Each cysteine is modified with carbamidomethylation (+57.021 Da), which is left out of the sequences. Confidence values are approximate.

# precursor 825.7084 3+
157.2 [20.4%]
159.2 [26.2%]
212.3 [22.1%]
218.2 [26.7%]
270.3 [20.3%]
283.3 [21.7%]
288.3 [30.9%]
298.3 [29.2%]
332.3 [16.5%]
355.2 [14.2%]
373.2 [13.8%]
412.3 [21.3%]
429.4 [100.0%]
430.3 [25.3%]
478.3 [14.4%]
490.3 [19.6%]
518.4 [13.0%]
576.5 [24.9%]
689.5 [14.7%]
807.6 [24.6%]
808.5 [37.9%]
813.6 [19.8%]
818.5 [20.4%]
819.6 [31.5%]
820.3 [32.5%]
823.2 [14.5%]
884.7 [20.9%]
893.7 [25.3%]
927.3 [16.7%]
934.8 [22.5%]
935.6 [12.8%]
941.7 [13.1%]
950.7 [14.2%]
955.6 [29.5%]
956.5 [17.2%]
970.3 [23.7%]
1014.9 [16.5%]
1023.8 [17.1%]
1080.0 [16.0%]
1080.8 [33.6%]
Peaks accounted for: y2 +AK 218.2 | y3 +N 332.3 | y4 +P 429.4 | y5 +F 576.5 | y6 +L 689.5 | y7 +E 818.5 | y8 +H 955.6 | y8++ 478.3 | y14++ 823.2 | y19++ 1080.8 | b3 +EWG 373.2 | b16++ 950.7 | y4-NH3 412.3 | b3-H2O 355.2 | b4-H2O 518.4 | b16-H2O++ 941.7 | a2 288.3 | Imm-W 159.2 | y4 M+1 430.3 | y8 M+1 956.5
Top hit: EWGYASHN(-nh3)GPDHWHELFPNAK - 35%
Precursor neutral mass: 2474.103 Da

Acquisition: Source organism: Homo sapiens. Recorded for this sample: material: skeletal muscle biopsy; clinical group: healthy (no neuromuscular disorder); extract: whole tissue protein lysate, tryptic digest. Peptides were generated by digestion with trypsin. These are HCD spectra acquired on Orbitrap Fusion Lumos. Expect fragment mass errors of up to 0.5 m/z.